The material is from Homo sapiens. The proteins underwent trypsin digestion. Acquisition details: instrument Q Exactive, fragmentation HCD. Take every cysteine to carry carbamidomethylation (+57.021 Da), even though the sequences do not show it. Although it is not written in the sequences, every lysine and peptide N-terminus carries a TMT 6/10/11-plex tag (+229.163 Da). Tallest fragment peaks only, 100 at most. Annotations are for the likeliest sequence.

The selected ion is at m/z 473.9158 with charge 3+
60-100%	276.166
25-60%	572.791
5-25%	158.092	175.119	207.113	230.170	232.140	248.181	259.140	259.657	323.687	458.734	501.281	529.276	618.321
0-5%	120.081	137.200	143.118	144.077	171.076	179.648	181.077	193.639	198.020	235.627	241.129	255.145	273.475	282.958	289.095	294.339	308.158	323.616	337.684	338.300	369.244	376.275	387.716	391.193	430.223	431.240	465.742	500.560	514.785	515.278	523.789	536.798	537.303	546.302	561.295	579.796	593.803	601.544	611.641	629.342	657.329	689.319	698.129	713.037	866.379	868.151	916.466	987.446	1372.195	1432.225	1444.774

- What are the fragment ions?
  {"y1 +R": 175.119, "y2 +T": 276.166, "y3 +D": 391.193, "y5 +GI": 561.295, "y6 +G": 618.321, "b1++ +R": 193.639, "b2 +C": 546.302, "b3++ +Q": 337.684, "b5++ +QG": 430.223, "b6 +G": 916.466, "b6++": 458.734, "b7++ +I": 515.278, "b8++ +D": 572.791, "y1-NH3": 158.092, "y2-NH3": 259.140, "b2-NH3": 529.276, "b3-NH3": 657.329, "internal CQ": 289.095, "intact tag": 230.170}

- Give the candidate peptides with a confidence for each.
  RCQQGGIDTR - 0.99